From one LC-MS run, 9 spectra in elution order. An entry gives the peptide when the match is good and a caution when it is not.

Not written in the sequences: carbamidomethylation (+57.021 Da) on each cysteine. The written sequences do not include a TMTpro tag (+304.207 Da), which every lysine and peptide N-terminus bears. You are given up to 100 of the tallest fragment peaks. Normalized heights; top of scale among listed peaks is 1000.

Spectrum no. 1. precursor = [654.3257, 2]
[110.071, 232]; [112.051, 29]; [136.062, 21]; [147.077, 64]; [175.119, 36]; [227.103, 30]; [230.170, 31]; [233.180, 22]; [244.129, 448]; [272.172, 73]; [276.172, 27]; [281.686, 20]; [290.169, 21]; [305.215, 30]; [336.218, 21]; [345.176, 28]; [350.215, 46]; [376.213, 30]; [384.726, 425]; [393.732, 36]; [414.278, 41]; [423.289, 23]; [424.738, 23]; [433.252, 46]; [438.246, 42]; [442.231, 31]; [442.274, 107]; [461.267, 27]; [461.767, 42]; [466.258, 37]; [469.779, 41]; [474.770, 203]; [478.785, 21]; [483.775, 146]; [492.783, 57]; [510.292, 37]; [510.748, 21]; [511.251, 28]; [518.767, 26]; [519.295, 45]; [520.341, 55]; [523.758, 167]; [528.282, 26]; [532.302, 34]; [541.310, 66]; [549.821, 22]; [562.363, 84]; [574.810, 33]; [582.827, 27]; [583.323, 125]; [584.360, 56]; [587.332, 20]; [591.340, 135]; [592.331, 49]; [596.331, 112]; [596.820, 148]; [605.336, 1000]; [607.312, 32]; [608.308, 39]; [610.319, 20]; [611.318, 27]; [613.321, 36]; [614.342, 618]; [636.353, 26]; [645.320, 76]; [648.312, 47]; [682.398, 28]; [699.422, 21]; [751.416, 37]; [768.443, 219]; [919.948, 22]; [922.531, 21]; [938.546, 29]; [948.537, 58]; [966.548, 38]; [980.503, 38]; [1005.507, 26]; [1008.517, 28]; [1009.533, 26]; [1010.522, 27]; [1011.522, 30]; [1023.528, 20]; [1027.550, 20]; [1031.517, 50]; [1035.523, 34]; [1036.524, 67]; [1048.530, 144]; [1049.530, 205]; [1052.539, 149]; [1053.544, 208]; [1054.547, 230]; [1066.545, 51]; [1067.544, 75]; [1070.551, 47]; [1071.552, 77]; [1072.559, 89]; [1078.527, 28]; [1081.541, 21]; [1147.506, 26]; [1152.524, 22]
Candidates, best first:
1) TRHS[Phospho]PTPQ (prob. 0.99)
Formula: C46[13C]7H88N15[15N]2O19P; Calculated mass: 1306.6356 Da; Share of listed intensity explained: 40%; Bond coverage: 6 of 7
Peak annotations:
mz,ion
147.08,y1
244.13,y2
345.18,y3
442.23,y4
562.36,b2
699.42,b3
227.10,y2-NH3
511.25,y5-H3PO4
648.31,y6-H3PO4
682.40,b3-NH3
768.44,b4-H3PO4
384.73,b4-H3PO4 2+
433.25,b5-H3PO4 2+
966.55,b6-H3PO4
483.78,b6-H3PO4 2+
523.76,b6-H2O 2+
532.30,b7-H3PO4 2+
605.34,precursor-H3PO4 2+
645.32,precursor-H2O 2+
110.07,imm H
305.22,tag ion

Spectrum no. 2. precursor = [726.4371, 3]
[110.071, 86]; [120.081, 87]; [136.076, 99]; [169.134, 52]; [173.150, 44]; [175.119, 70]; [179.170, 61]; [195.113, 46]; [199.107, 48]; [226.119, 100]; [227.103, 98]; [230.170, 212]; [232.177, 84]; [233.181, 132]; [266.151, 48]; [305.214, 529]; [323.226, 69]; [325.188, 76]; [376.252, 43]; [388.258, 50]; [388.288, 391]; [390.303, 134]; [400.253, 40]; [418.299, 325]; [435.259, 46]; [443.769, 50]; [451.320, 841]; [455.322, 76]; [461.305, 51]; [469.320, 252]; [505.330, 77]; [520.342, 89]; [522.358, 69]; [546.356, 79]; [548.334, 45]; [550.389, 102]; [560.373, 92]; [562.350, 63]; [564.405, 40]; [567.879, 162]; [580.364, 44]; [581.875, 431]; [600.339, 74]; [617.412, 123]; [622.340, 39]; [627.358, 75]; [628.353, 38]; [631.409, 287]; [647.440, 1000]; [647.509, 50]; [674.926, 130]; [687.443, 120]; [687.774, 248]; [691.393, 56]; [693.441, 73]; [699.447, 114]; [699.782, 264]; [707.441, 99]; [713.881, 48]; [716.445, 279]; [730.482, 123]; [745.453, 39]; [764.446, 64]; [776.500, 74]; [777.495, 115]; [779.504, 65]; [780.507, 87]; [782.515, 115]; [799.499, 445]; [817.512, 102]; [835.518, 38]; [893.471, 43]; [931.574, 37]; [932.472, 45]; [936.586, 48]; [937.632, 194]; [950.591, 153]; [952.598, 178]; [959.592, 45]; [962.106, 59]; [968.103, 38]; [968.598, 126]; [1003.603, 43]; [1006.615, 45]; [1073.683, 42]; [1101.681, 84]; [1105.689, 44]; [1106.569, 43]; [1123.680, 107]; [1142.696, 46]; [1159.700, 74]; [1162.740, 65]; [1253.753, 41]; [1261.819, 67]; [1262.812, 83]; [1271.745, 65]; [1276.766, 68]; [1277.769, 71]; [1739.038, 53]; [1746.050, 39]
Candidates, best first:
1) ISKPGAVST[Phospho]PVK with an M+1 precursor (prob. 0.98)
Formula: C77[13C]21H170N17[15N]6O28P; Calculated mass: 2175.2850 Da; Share of listed intensity explained: 45%; Bond coverage: 10 of 11
Peak annotations:
mz,ion
451.32,y1
550.39,y2
647.44,y3
418.30,b1
505.33,b2
937.63,b3
469.32,b3 2+
546.36,b5 2+
1162.74,b6
581.88,b6 2+
1261.82,b7
631.41,b7 2+
674.93,b8 2+
730.48,y4-H3PO4
817.51,y5-H3PO4
716.45,b9-H3PO4 2+
390.30,a1
693.44,precursor-H3PO4 3+
226.12,int. PGA
325.19,int. PGAV
305.21,tag ion
1262.81,b7 iso1

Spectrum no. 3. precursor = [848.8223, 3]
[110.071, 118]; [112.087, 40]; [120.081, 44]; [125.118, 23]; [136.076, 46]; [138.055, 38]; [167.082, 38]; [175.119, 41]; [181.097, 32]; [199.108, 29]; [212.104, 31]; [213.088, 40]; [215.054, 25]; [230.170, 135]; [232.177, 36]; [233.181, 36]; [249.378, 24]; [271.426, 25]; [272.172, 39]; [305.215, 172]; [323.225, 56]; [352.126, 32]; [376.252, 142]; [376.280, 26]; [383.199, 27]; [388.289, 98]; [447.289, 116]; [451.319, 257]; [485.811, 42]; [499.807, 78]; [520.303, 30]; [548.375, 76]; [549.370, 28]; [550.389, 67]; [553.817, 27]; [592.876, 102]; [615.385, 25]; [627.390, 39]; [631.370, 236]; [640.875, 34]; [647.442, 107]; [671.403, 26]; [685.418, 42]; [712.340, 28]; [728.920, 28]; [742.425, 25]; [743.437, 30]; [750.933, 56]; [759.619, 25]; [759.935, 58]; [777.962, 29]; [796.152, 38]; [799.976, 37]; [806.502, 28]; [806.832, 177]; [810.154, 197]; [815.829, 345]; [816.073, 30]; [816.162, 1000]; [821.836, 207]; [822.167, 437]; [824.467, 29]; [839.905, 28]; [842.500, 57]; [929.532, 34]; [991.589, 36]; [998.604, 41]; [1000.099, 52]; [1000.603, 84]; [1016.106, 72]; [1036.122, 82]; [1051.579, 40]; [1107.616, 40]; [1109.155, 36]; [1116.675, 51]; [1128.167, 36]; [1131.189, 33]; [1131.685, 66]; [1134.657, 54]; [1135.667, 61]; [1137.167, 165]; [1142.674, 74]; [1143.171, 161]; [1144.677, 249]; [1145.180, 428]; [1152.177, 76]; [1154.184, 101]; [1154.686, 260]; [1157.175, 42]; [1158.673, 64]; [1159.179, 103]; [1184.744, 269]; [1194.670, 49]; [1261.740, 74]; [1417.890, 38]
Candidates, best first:
1) AAPAQVRPPS[Phospho]PGNIRPVK with an M+1 precursor (prob. 0.99)
Formula: C98[13C]14H190N29[15N]4O31P; Calculated mass: 2542.4394 Da; Share of listed intensity explained: 39%; Bond coverage: 10 of 17
Peak annotations:
mz,ion
451.32,y1
550.39,y2
647.44,y3
1184.74,y8
592.88,y8 2+
376.25,b1
447.29,b2
615.39,b4
743.44,b5
842.50,b6
998.60,b7
499.81,b7 2+
627.39,y9-H3PO4 2+
1000.10,y16-H3PO4 2+
1261.74,b10-H3PO4
631.37,b10-H3PO4 2+
815.83,precursor-H3PO4 3+
112.09,imm R-NH3
305.22,tag ion
816.16,precursor-H3PO4 3+ iso1
1000.60,y16-H3PO4 2+ iso1

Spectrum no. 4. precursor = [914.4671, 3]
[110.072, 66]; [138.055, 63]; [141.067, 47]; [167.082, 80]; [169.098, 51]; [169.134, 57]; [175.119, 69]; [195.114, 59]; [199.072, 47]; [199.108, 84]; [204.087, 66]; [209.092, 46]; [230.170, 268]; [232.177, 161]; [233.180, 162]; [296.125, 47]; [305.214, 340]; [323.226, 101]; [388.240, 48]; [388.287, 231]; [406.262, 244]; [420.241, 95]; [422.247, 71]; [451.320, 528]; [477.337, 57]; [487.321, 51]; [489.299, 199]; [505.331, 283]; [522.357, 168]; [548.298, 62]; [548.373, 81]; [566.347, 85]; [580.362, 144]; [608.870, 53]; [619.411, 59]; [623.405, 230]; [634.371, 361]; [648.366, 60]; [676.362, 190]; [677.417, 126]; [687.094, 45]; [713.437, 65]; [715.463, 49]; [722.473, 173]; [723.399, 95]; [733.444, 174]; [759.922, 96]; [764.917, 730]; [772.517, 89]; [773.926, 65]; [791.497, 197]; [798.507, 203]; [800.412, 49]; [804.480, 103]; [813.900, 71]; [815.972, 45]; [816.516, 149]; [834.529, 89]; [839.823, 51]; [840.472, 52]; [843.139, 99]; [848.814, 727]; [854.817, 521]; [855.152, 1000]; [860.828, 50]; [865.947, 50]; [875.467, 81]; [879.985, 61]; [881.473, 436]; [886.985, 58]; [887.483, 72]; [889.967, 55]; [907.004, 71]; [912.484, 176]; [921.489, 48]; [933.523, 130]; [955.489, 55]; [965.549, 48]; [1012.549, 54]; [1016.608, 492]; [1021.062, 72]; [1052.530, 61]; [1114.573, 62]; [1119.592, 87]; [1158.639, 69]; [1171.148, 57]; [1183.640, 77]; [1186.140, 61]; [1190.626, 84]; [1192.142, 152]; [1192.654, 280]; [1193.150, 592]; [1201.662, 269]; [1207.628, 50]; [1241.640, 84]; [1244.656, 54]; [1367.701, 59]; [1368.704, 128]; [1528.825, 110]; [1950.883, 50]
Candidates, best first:
1) TVEVAEGEAVRT[Phospho]PQS[Phospho]VTAK with an M+1 precursor (prob. 0.99)
Formula: C99[13C]14H194N26[15N]4O43P2; Calculated mass: 2739.3742 Da; Share of listed intensity explained: 36%; Bond coverage: 14 of 18
Peak annotations:
mz,ion
451.32,y1
522.36,y2
623.41,y3
722.47,y4
1114.57,y7
406.26,b1
505.33,b2
634.37,b3
733.44,b4
804.48,b5
933.52,b6
1119.59,b8
1190.63,b9
723.40,b11 2+
813.90,b12 2+
791.50,y5-H3PO4
1016.61,y7-H3PO4
955.49,y15-H3PO4 2+
487.32,b2-H2O
1528.83,b12-H3PO4
764.92,b12-H3PO4 2+
477.34,a2
881.47,precursor-H3PO4 3+
305.21,tag ion

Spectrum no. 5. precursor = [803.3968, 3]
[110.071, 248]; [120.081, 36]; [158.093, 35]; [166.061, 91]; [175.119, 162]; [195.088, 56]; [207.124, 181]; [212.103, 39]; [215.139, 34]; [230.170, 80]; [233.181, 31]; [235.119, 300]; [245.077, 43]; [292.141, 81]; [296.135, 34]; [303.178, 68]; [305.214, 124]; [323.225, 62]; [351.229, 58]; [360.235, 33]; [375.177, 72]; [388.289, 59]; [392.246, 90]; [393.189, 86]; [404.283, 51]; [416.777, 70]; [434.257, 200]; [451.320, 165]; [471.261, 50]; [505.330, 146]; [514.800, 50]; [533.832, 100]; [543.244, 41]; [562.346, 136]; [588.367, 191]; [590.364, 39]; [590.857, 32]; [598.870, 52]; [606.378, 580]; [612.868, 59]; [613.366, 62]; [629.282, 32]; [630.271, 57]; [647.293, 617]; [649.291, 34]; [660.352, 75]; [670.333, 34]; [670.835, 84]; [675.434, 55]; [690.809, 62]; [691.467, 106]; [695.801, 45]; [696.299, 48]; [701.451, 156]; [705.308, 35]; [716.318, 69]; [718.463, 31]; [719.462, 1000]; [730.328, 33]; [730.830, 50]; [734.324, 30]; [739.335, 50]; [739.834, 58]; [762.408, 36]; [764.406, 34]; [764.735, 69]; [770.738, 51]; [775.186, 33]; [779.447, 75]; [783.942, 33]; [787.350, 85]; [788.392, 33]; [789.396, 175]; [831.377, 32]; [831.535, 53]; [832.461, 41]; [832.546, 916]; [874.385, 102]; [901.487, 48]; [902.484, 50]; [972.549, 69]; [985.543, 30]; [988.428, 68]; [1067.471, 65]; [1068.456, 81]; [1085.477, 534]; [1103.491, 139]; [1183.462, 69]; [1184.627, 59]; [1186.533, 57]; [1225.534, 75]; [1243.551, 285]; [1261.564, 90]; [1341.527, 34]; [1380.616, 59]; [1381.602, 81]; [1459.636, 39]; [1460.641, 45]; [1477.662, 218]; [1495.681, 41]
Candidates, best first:
1) SLTLLPHGTPNSAS[Phospho]PCSQR with an M+1 precursor (prob. 0.90)
2) SLTLLPHGTPNS[Phospho]ASPCSQR with an M+1 precursor (prob. 0.05)
The site of the modification is ambiguous.
Formula: C92[13C]7H165N28[15N]2O35PS; Calculated mass: 2406.1687 Da; Share of listed intensity explained: 69%; Bond coverage: 11 of 18
Peak annotations under the best match:
mz,ion
175.12,y1
303.18,y2
647.29,y5
1183.46,y10
1341.53,y12
392.25,b1
505.33,b2
606.38,b3
719.46,b4
832.55,b5
533.83,b7 2+
562.35,b8 2+
612.87,b9 2+
158.09,y1-NH3
629.28,y5-H2O
630.27,y5-NH3
716.32,y6-H3PO4
787.35,y7-H3PO4
874.39,y8-H3PO4
988.43,y9-H3PO4
1085.48,y10-H3PO4
543.24,y10-H3PO4 2+
1186.53,y11-H3PO4
1243.55,y12-H3PO4
1380.62,y13-H3PO4
690.81,y13-H3PO4 2+
1477.66,y14-H3PO4
739.34,y14-H3PO4 2+
588.37,b3-H2O
701.45,b4-H2O
691.47,a4
195.09,int. HG
207.12,int. PH-CO
212.10,int. PN
215.14,int. LT
235.12,int. PH
292.14,int. PHG
296.14,int. HGT
393.19,int. PHGT
110.07,imm H
305.21,tag ion
613.37,b9 2+ iso1
739.83,y14-H3PO4 2+ iso1

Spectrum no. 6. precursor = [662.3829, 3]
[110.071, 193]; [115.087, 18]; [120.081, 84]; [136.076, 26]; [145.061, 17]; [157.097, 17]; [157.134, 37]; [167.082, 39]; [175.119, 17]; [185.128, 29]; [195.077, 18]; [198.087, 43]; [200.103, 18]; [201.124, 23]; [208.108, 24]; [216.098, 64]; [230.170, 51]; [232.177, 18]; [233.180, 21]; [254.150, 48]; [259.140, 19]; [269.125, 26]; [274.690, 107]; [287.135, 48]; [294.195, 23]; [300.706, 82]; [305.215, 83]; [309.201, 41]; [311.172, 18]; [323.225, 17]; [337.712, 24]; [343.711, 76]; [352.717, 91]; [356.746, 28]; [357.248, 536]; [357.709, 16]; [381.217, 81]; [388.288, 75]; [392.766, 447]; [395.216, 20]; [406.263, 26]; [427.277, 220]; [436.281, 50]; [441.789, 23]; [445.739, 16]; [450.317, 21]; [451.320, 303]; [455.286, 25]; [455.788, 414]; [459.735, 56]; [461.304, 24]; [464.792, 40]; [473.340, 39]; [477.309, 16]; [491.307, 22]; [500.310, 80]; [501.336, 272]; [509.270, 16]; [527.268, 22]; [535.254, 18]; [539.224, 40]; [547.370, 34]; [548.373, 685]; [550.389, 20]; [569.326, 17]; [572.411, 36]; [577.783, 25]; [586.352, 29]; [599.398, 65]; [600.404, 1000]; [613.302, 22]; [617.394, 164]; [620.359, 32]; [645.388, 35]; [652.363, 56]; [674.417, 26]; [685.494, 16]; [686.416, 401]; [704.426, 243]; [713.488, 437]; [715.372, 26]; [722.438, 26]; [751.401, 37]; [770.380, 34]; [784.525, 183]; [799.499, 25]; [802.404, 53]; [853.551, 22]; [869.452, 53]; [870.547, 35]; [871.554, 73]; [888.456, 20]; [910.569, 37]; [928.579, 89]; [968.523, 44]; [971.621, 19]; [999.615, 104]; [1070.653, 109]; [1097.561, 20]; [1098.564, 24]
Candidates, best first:
1) PVVLASGAALSS[Phospho]PK (prob. 0.99)
Formula: C74[13C]14H152N17[15N]4O27P; Calculated mass: 1984.1255 Da; Share of listed intensity explained: 52%; Bond coverage: 12 of 13
Peak annotations:
mz,ion
451.32,y1
548.37,y2
274.69,y2 2+
715.37,y3
802.40,y4
501.34,b2
600.40,b3
713.49,b4
784.53,b5
871.55,b6
928.58,b7
999.62,b8
1070.65,b9
617.39,y3-H3PO4
309.20,y3-H3PO4 2+
704.43,y4-H3PO4
352.72,y4-H3PO4 2+
968.52,y6-H2O
1097.56,y8-NH3
853.55,b6-H2O
910.57,b7-H2O
473.34,a2
572.41,a3
685.49,a4
971.62,a8
145.06,int. SG
157.13,int. LA-CO
185.13,int. LA
198.09,int. ASG-H2O
200.10,int. GAA
201.12,int. LS
216.10,int. ASG
287.14,int. ASGA
305.22,tag ion
1098.56,y8-NH3 iso1

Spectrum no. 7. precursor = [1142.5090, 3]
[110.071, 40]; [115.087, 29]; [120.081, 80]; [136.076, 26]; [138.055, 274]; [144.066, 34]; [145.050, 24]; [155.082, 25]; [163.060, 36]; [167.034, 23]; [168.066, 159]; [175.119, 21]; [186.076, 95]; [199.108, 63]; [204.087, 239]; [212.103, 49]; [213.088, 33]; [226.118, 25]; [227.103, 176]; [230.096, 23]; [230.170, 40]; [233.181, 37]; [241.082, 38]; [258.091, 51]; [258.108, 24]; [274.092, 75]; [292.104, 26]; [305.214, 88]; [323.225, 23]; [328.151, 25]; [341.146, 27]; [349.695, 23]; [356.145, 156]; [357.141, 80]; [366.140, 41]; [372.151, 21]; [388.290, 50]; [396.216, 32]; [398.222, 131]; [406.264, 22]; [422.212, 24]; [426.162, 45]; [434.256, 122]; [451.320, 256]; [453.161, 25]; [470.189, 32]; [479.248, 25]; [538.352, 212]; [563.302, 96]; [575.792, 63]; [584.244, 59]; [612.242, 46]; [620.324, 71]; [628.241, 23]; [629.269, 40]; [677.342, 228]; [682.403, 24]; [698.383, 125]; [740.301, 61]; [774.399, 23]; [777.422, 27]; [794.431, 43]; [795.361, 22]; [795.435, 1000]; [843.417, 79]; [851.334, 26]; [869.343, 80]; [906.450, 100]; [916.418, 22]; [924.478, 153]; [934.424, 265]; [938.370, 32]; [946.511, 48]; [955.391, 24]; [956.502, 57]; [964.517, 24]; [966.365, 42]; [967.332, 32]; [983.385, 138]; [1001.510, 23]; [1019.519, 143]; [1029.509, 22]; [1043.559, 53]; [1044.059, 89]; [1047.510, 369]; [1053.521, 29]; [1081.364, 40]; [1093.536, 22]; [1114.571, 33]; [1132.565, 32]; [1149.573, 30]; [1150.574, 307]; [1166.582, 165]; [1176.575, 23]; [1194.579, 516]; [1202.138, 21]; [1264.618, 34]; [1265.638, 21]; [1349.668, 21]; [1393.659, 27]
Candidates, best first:
1) EEGGPCLFPGSDS[Phospho]WQENPEEPCSK with an M+1 precursor (prob. 0.55)
2) EEGGPCLFPGS[Phospho]DSWQENPEEPCSK with an M+1 precursor (prob. 0.45)
The site of the modification is ambiguous.
Peak annotations under the best match:
mz,ion
451.32,y1
538.35,y2
698.38,y3
349.70,y3 2+
795.44,y4
398.22,y4 2+
924.48,y5
1053.52,y6
1150.57,y7
575.79,y7 2+
1264.62,y8
1393.66,y9
434.26,b1
563.30,b2
620.32,b3
677.34,b4
774.40,b5
934.42,b6
1047.51,b7
1194.58,b8
777.42,y4-H2O
1132.57,y7-H2O
916.42,b6-H2O
1029.51,b7-H2O
1176.58,b8-H2O
406.26,a1
1019.52,a7
1166.58,a8
155.08,int. GP
199.11,int. PE-CO
212.10,int. NP
227.10,int. PE
230.10,int. PC-CO
258.09,int. PC
258.11,int. QE
341.15,int. ENP
356.15,int. PEE
357.14,int. PGSD
372.15,int. QEN
470.19,int. ENPE
120.08,imm F
305.21,tag ion

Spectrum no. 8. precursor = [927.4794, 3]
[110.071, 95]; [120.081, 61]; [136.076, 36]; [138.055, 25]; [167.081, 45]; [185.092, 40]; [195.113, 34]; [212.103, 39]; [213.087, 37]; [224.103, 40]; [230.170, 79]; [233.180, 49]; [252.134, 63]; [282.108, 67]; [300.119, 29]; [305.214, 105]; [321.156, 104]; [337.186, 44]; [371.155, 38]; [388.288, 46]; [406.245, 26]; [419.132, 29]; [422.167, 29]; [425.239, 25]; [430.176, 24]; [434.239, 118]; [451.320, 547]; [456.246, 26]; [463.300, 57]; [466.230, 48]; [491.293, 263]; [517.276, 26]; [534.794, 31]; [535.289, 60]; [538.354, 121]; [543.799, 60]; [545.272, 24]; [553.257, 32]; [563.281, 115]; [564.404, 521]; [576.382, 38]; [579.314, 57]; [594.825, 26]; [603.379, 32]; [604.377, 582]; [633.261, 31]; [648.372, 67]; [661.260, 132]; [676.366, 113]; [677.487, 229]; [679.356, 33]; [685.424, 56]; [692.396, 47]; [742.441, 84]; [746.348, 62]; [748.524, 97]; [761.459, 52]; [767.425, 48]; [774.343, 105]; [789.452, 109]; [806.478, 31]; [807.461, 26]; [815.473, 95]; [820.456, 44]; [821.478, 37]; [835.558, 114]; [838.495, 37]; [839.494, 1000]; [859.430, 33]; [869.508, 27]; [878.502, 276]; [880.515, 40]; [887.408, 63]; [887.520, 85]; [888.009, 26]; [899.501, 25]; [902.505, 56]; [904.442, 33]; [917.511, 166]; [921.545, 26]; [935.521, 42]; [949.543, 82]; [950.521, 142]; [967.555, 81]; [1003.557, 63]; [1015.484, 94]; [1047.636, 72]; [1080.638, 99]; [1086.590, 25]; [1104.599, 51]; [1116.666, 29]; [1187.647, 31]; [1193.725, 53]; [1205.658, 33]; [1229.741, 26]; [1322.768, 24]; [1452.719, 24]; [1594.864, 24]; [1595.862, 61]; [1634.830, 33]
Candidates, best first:
1) WLPNSTTTCSLS[Phospho]PDSAILK with an M+1 precursor (prob. 0.95)
Formula: C107[13C]14H198N25[15N]4O40PS; Calculated mass: 2778.4160 Da; Share of listed intensity explained: 38%; Bond coverage: 14 of 18
Peak annotations:
mz,ion
451.32,y1
564.40,y2
677.49,y3
748.52,y4
835.56,y5
1047.64,y7
491.29,b1
604.38,b2
815.47,b4
902.51,b5
1003.56,b6
1104.60,b7
1205.66,b8
1452.72,b10
1116.67,y8-H3PO4
1229.74,y9-H3PO4
1086.59,b7-H2O
1187.65,b8-H2O
1634.83,b12-H3PO4
463.30,a1
576.38,a2
282.11,int. PDS-H2O
300.12,int. PDS
371.16,int. PDSA
305.21,tag ion

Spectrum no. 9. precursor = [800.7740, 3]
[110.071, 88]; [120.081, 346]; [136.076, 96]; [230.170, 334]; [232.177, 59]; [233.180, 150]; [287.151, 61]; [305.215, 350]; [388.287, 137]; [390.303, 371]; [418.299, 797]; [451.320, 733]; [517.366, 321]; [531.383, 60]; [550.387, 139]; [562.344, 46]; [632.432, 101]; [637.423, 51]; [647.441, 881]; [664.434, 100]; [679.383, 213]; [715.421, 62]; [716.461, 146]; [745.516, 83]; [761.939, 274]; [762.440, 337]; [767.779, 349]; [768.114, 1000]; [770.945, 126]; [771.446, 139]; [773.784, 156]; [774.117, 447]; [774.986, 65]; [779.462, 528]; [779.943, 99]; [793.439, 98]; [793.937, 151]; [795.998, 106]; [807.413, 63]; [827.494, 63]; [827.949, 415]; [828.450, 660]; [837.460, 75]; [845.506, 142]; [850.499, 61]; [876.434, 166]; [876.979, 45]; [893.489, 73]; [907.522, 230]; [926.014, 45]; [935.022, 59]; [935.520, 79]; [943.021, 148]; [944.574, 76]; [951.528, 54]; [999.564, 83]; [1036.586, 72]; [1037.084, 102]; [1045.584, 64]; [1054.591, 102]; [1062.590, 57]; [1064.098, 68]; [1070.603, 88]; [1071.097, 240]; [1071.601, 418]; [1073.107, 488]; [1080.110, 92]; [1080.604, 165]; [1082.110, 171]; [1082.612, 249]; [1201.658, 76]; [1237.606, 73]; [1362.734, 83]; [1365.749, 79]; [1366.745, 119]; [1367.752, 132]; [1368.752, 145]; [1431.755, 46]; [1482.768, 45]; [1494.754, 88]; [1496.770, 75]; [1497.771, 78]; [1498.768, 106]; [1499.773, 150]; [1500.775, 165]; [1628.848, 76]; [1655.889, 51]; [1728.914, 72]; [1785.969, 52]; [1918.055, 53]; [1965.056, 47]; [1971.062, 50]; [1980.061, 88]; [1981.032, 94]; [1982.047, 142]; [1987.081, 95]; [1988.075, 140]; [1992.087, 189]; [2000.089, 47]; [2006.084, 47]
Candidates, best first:
1) IVFDAGFFRVES[Phospho]PVK with an M+1 precursor (prob. 0.99)
Formula: C98[13C]14H174N21[15N]4O30P; Calculated mass: 2398.2947 Da; Share of listed intensity explained: 52%; Bond coverage: 13 of 14
Peak annotations:
mz,ion
451.32,y1
550.39,y2
647.44,y3
418.30,b1
517.37,b2
664.43,b3
779.46,b4
850.50,b5
907.52,b6
1054.59,b7
1201.66,b8
679.38,b9 2+
793.44,b11 2+
716.46,y4-H3PO4
845.51,y5-H3PO4
944.57,y6-H3PO4
761.94,y11-H3PO4 2+
1036.59,b7-H2O
827.95,b12-H3PO4 2+
926.01,b14-H3PO4 2+
390.30,a1
767.78,precursor-H3PO4 3+
120.08,imm F
305.22,tag ion
762.44,y11-H3PO4 2+ iso1
768.11,precursor-H3PO4 3+ iso1
793.94,b11 2+ iso1
828.45,b12-H3PO4 2+ iso1

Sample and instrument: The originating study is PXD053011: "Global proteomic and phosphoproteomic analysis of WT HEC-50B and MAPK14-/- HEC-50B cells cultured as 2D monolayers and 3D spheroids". Organism of origin: Homo sapiens. CSK lysis, reduction/alkylation, LysC/trypsin digestion, TMTpro 16plex labelling, pooling, high pH reversed-phase fractionation, Fe-NTA phosphopeptide enrichment; nanoLC on Aurora C18, 100 min gradient, Orbitrap Exploris 480 turboTMTpro, HCD. Recorded for this sample: strain: HEC-50B; material: cells; time: 12 days culture; extract: phosphopeptides (Fe-NTA enrichment); mixed conditions: wild type and MAPK14 knockout, 2D monolayer and 3D spheroid; fraction: 1. Digestion: trypsin. Fragmentation was carried out by HCD, with Orbitrap Exploris 480 as the instrument.